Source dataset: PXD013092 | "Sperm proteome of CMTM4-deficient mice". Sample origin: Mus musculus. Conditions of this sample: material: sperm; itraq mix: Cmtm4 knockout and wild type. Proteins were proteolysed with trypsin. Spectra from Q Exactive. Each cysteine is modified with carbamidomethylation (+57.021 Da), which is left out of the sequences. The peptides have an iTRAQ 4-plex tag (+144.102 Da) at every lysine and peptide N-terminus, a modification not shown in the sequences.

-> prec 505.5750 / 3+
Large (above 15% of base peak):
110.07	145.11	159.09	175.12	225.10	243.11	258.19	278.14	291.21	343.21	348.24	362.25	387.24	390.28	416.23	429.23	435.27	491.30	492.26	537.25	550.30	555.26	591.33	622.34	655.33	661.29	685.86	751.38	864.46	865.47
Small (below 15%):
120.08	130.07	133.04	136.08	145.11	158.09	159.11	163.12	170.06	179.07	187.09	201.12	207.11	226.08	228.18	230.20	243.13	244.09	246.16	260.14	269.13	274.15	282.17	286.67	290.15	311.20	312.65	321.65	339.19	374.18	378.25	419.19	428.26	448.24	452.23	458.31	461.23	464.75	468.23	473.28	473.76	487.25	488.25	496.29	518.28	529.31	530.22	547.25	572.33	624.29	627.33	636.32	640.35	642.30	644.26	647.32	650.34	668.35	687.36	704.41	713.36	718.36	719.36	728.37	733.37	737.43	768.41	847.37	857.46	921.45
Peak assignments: y(1)+ +R at 175.12; y(2)+ +N[+0.9840] at 290.15; y(3)+ +E at 419.19; y(4)+ +Q at 547.25; y(5)+ +N at 661.29; y(6)+ +W at 847.37; b(1)+ +H at 282.17; b(2)+ +G at 339.19; b(3)+ +E at 468.23; b(4)+ +S at 555.26; b(4)++ at 278.14; b(5)+ +L at 668.35; y(1)-NH3+ at 158.09; y(4)-NH3+ at 530.22; y(5)-NH3+ at 644.26; b(4)-H2O+ at 537.25; b(4)-H2O++ at 269.13; b(5)-H2O+ at 650.34; a(2)+ at 311.20; a(5)+ at 640.35; imm. H at 110.07; imm. W at 159.09; intact tag at 145.11
Candidates, best first: {"HGESLWNQEN[+0.9840]R": 0.99}
Mods: deamidation on N10
Monoisotopic mass: 1513.7032 Da
Precursor error: +0.0 ppm
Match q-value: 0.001
Protein's organism: Mus musculus